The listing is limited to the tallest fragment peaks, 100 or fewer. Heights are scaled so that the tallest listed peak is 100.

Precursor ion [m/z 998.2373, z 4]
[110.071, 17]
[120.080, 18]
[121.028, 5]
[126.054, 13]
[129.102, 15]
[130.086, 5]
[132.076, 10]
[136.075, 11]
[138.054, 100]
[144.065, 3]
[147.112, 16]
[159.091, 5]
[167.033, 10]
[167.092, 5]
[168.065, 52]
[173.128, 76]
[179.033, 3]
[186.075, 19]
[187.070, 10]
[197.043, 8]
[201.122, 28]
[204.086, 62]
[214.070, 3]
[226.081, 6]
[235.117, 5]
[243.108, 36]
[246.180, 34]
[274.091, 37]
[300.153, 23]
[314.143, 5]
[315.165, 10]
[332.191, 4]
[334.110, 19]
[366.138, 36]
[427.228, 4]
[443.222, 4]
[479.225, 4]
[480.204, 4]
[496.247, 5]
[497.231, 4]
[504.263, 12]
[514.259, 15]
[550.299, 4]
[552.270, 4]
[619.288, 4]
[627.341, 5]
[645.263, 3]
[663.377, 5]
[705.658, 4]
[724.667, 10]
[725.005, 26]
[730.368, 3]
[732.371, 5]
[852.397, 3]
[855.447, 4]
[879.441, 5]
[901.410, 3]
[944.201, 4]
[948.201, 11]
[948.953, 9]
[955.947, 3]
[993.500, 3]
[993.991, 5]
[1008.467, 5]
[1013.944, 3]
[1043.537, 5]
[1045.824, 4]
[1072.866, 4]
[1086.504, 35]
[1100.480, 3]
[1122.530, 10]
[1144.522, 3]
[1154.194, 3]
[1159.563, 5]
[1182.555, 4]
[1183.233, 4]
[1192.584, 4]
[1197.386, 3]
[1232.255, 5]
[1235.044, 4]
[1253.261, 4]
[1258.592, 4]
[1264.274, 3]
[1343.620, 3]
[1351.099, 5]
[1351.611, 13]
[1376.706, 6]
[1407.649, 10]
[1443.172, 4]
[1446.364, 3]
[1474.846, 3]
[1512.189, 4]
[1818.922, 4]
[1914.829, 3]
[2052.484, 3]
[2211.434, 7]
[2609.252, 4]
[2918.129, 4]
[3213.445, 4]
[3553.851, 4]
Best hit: SLNQALLDLHALGSAQADPH(cam)LC(cam)DFLESHFLDEEVK, possible, 50%; else SLNQALLDLHALGSAQADPHLC(cam)DFLE(cam)SHFLDEEVK, unlikely, 5%; else SLNQALLDLHALGSAQADPHLC(cam)DFLESH(cam)FLDEEVK, unlikely, 5%; else SLNQALLDLHALGSAQADPHLC(cam)D(cam)FLESHFLDEEVK, unlikely, 5%; else another sequence or form, unlikely, 35%
Neutral mass: 3988.920 Da
Ions assigned, taking the likeliest candidate: a2 = 173.128; y17²⁺ = 1086.504; y2 = 246.180; b2 = 201.122; F immonium = 120.080; H immonium = 110.071; y1 = 147.112; b5 = 514.259; y1-H2O = 129.102; y23²⁺ 13C = 1351.611; y4 = 504.263; y33⁴⁺ = 948.201; y24²⁺ = 1407.649; y17³⁺ = 724.667; b3 = 315.165; y30³⁺ = 1159.563; y23²⁺ = 1351.099; y7 = 879.441; y6 = 732.371; int NQA = 314.143; y1-NH3 = 130.086; b5-H2O = 496.247; b6 = 627.341; y31³⁺ = 1183.233; b18 = 1818.922; int LNQA = 427.228; b5-NH3 = 497.231; y20-NH3²⁺ = 1235.044; y27³⁺ = 1045.824; y25²⁺ = 1443.172; b4 = 443.222; y9²⁺ = 552.270; b8 = 855.447; y5 = 619.288

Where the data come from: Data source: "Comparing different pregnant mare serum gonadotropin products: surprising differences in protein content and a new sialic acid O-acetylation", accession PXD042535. The origin of the sample is Equus caballus. Recorded for this sample: material: pregnant mare serum gonadotropin product; product: company B. The peptides result from digestion with trypsin. Source instrument: Q Exactive.